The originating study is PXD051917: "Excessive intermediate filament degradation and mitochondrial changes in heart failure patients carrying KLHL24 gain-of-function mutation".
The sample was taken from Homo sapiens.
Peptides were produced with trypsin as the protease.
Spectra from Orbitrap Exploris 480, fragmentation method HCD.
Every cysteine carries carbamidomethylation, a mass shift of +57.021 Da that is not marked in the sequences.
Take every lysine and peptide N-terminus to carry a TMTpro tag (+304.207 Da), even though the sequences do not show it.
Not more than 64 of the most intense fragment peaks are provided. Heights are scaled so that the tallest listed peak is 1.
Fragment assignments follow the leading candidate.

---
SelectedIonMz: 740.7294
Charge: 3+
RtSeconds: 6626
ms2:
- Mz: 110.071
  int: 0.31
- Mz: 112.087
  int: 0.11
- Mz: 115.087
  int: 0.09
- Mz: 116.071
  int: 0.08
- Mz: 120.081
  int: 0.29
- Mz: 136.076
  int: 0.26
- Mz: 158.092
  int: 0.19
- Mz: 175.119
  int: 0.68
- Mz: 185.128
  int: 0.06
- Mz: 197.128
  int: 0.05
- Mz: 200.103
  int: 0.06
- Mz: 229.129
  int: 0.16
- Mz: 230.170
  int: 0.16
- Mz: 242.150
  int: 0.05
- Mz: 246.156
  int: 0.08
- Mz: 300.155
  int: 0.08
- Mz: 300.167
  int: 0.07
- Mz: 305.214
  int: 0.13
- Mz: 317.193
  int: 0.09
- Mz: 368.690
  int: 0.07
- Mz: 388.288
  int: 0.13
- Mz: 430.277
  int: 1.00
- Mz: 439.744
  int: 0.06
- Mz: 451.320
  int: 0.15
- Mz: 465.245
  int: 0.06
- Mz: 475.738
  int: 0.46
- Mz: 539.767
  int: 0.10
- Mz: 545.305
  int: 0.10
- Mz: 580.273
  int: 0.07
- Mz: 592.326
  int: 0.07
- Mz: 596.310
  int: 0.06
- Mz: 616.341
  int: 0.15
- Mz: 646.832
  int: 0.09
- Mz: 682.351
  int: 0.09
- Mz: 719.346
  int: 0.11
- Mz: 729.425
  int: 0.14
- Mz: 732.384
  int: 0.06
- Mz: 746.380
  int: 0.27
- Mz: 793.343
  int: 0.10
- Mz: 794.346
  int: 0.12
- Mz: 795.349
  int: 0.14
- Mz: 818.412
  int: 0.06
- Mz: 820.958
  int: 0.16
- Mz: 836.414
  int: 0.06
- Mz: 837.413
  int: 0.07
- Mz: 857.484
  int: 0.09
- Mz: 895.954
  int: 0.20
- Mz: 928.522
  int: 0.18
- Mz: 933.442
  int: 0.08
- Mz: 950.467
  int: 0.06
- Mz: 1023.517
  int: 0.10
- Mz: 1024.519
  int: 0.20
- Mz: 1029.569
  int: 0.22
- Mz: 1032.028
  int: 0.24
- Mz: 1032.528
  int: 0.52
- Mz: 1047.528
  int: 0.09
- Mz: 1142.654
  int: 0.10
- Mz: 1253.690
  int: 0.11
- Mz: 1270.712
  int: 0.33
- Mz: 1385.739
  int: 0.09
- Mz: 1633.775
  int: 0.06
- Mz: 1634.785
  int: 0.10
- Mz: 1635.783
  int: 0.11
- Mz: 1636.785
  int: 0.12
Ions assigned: 112.087 -> Imm-R-NH3, 158.092 -> y1-NH3, 175.119 -> y1, 185.128 -> int. LA, 200.103 -> int. AQ, 229.129 -> y2-NH3, 242.150 -> int. QL, 246.156 -> y2, 300.155 -> int. LAD, 300.167 -> y3-NH3, 305.214 -> intact tag, 317.193 -> y3, 368.690 -> b3(2+), 430.277 -> y4, 465.245 -> b1, 475.738 -> b5(2+), 539.767 -> b6(2+), 545.305 -> y5, 580.273 -> b2, 596.310 -> b7(2+), 616.341 -> y6, 646.832 -> b8(2+), 682.351 -> b9(2+), 719.346 -> b3-NH3, 729.425 -> y7, 746.380 -> b10(2+), 818.412 -> b4-NH3, 820.958 -> y15(2+), 857.484 -> y8, 895.954 -> b13(2+), 928.522 -> y9, 933.442 -> b5-NH3, 950.467 -> b5, 1029.569 -> y10, 1142.654 -> y11, 1253.690 -> y12-NH3, 1270.712 -> y12, 1385.739 -> y13
Peptide candidates:
- CDRVDQLTAQLADLAAR, probability 99%
Modifications: only the fixed ones
Calculated monoisotopic mass: 2219.1653 Da
Precursor mass error: +0.5 ppm
Bond coverage: 16 of 16
From protein: Vinculin (VCL, P18206)
Protein's organism: Homo sapiens
Neutral mass: 2219.166 Da
Residues the ladder does not order: none